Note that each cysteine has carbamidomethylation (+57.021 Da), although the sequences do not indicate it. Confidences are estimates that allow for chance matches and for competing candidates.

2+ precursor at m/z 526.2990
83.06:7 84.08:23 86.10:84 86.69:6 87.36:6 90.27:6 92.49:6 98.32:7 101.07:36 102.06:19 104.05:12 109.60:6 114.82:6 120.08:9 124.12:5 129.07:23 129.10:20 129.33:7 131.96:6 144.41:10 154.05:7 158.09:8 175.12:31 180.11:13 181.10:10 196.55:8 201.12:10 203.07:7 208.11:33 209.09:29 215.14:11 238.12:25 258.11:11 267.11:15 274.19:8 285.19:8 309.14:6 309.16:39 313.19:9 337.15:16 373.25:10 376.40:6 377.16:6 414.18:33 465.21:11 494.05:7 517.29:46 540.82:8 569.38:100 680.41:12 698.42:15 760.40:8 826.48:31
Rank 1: QPGAEPVVVR
Certainty: 0.99
Could also be: none
Mods: none
Chemical formula: C46H78N14O14
Precursor mass error: +1.2 ppm
Share of listed intensity explained: 50%
From protein: Trifunctional purine biosynthetic protein adenosine-3 (GART, A0A671XRT1)
Protein positions: 768-777
Taxon: Sparus aurata
Neutral mass: 1050.583 Da
Residues whose order the peaks leave open: Q1-P2, G3-A4, P6-V7
Peaks accounted for: 101.07 a1, 102.06 immonium E, 129.07 internal GA, 158.09 y1-NH3, 175.12 y1, 208.11 b2-H2O, 209.09 b2-NH3, 258.11 internal GAE, 274.19 y2, 285.19 y5++, 337.15 b4-NH3, 373.25 y3, 465.21 b5-H2O, 517.29 precursor-H2O++, 569.38 y5, 680.41 y6-H2O, 698.42 y6, 760.40 b8-H2O, 826.48 y8

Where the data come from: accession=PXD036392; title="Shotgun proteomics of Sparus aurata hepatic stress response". Species: Sparus aurata. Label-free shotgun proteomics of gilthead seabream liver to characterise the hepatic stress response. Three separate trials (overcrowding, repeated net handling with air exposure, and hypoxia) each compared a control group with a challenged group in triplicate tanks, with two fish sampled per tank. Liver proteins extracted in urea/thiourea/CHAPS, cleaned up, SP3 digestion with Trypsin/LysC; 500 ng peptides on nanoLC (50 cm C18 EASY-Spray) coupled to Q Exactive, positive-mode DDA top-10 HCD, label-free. Sample conditions: material: liver; trial: hypoxia; time: 48 h. Protein digestion was performed with trypsin. Analysis was carried out on Q Exactive.